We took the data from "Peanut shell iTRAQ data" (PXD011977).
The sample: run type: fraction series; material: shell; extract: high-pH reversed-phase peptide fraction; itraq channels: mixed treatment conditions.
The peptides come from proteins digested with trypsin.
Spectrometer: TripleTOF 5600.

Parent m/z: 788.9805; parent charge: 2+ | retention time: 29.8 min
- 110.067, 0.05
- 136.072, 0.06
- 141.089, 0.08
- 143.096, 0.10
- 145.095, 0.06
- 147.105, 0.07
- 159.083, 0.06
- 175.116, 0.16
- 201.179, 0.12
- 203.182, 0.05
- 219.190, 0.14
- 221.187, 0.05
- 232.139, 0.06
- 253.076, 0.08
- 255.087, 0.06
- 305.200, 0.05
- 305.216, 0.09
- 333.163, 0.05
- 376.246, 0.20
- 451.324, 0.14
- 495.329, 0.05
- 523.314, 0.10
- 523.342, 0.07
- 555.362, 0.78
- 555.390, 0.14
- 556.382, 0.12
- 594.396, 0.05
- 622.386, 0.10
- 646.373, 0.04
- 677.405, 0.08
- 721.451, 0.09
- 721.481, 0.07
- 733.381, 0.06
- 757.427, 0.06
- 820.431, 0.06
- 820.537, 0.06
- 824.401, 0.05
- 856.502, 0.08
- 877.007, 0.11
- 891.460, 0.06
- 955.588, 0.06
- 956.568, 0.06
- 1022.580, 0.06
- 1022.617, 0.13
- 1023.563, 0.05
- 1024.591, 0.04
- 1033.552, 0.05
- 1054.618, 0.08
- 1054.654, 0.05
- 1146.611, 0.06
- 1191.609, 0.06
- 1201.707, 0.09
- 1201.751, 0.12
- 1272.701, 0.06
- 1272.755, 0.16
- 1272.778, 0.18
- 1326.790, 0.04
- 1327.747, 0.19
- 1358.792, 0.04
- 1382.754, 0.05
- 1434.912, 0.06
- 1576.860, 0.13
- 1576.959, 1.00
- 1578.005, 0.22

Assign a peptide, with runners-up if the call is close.
[+304.2054]-AFVVVSDPIVAR - 0.99

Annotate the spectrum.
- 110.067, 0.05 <?>
- 136.072, 0.06 <?>
- 141.089, 0.08 <?>
- 143.096, 0.10 <?>
- 145.095, 0.06 <?>
- 147.105, 0.07 <?>
- 159.083, 0.06 <?>
- 175.116, 0.16 <y1>
- 201.179, 0.12 <?>
- 203.182, 0.05 <?>
- 219.190, 0.14 <?>
- 221.187, 0.05 <?>
- 232.139, 0.06 <?>
- 253.076, 0.08 <?>
- 255.087, 0.06 <?>
- 305.200, 0.05 <?>
- 305.216, 0.09 <?>
- 333.163, 0.05 <?>
- 376.246, 0.20 <b1>
- 451.324, 0.14 <?>
- 495.329, 0.05 <a2>
- 523.314, 0.10 <b2>
- 523.342, 0.07 <?>
- 555.362, 0.78 <y5>
- 555.390, 0.14 <?>
- 556.382, 0.12 <?>
- 594.396, 0.05 <a3>
- 622.386, 0.10 <b3>
- 646.373, 0.04 <?>
- 677.405, 0.08 <?>
- 721.451, 0.09 <b4>
- 721.481, 0.07 <?>
- 733.381, 0.06 <?>
- 757.427, 0.06 <y7>
- 820.431, 0.06 <?>
- 820.537, 0.06 <b5>
- 824.401, 0.05 <?>
- 856.502, 0.08 <y8>
- 877.007, 0.11 <?>
- 891.460, 0.06 <?>
- 955.588, 0.06 <?>
- 956.568, 0.06 <?>
- 1022.580, 0.06 <b7>
- 1022.617, 0.13 <?>
- 1023.563, 0.05 <?>
- 1024.591, 0.04 <?>
- 1033.552, 0.05 <?>
- 1054.618, 0.08 <y10>
- 1054.654, 0.05 <?>
- 1146.611, 0.06 <?>
- 1191.609, 0.06 <?>
- 1201.707, 0.09 <y11>
- 1201.751, 0.12 <?>
- 1272.701, 0.06 <?>
- 1272.755, 0.16 <?>
- 1272.778, 0.18 <?>
- 1326.790, 0.04 <?>
- 1327.747, 0.19 <?>
- 1358.792, 0.04 <?>
- 1382.754, 0.05 <?>
- 1434.912, 0.06 <?>
- 1576.860, 0.13 <?>
- 1576.959, 1.00 <?>
- 1578.005, 0.22 <?>